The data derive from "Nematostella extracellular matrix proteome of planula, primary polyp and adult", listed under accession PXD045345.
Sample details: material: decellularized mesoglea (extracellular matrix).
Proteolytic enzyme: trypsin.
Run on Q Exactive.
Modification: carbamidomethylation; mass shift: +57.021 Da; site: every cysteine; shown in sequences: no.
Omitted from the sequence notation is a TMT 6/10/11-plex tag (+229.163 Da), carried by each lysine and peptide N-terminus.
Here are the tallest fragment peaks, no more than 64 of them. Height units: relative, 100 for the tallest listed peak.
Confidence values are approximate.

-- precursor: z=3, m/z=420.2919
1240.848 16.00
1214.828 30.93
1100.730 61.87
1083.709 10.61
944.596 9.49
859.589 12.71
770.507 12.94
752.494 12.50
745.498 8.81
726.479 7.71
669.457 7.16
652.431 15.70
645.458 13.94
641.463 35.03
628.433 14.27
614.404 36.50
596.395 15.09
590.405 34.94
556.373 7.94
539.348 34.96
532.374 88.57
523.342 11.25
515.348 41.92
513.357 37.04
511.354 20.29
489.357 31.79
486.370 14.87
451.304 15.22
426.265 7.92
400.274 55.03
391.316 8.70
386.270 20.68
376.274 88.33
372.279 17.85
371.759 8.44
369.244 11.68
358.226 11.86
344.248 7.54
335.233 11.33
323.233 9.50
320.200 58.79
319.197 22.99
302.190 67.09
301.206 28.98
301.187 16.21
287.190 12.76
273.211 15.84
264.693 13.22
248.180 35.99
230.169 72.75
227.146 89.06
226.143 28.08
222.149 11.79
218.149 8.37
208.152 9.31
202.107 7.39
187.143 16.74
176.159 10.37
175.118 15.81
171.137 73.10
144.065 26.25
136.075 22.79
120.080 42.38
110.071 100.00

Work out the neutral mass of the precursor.
M = (m/z − 1.00728) × 3 = 1257.854 Da.

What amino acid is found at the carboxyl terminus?
Lysine (K)

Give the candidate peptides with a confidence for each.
{"RGILTLK": "90%"}

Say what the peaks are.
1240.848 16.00 ?
1214.828 30.93 ?
1100.730 61.87 ?
1083.709 10.61 ?
944.596 9.49 ?
859.589 12.71 ?
770.507 12.94 b5
752.494 12.50 b5-H2O
745.498 8.81 ?
726.479 7.71 ?
669.457 7.16 b4
652.431 15.70 b4-NH3
645.458 13.94 ?
641.463 35.03 a4
628.433 14.27 ?
614.404 36.50 ?
596.395 15.09 ?
590.405 34.94 y3
556.373 7.94 b3
539.348 34.96 b3-NH3
532.374 88.57 ?
523.342 11.25 ?
515.348 41.92 ?
513.357 37.04 ?
511.354 20.29 ?
489.357 31.79 y2
486.370 14.87 ?
451.304 15.22 ?
426.265 7.92 b2-NH3
400.274 55.03 y5-NH3++
391.316 8.70 ?
386.270 20.68 b1
376.274 88.33 y1
372.279 17.85 ?
371.759 8.44 ?
369.244 11.68 ?
358.226 11.86 ?
344.248 7.54 ?
335.233 11.33 b4++
323.233 9.50 ?
320.200 58.79 ?
319.197 22.99 ?
302.190 67.09 ?
301.206 28.98 ?
301.187 16.21 ?
287.190 12.76 y3-NH3++
273.211 15.84 ?
264.693 13.22 ?
248.180 35.99 ?
230.169 72.75 cleaved tag
227.146 89.06 ?
226.143 28.08 ?
222.149 11.79 b2++
218.149 8.37 ?
208.152 9.31 ?
202.107 7.39 ?
187.143 16.74 ?
176.159 10.37 ?
175.118 15.81 ?
171.137 73.10 ?
144.065 26.25 ?
136.075 22.79 ?
120.080 42.38 ?
110.071 100.00 ?

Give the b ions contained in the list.
b1, b2, b3, b4 and b5.

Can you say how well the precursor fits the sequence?
Referenced to the computed m/z of 420.2919, the error is 0.0 ppm.

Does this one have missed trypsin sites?
Count: 1. Location: after R1.

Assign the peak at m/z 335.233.
The m/z 335.233 peak is b4++, meaning the first 4 residues (RGIL), charge 2+.